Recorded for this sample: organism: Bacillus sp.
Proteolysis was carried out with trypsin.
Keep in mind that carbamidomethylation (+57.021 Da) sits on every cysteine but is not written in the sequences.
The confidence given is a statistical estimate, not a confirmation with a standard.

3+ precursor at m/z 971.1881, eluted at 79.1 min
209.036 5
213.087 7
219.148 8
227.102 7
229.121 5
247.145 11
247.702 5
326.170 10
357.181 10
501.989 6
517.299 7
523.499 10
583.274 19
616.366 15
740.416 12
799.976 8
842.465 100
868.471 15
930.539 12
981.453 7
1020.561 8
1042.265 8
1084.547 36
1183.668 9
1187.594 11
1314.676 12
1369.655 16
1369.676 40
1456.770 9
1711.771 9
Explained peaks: y_5 (517.299), y_6 (616.366), y_8 (842.465), y_11 (1183.668), y_24 2+ (1314.676), b_7 (740.416), b_8 (868.471), b_10 (1084.547), b_13 (1369.676), internal VF-CO (219.148), internal PE (227.102), internal DI (229.121), internal VF (247.145), internal PEV (326.170), internal EVGA (357.181), internal PEVGAE (583.274)
Sequences that fit:
- IGITHFAQSELGDIVFVELPEVGAEIK (90%)
Mods: none | Share of listed intensity explained: 72% | Backbone bonds with an ion: 9 of 26 | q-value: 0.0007 | Measured neutral mass: 2910.542 Da | Residues whose order the peaks leave open: I1-I3, T4-A7, S9-E10, L11-D13, I14-F16, V17-L19, P20-E21, G23-K27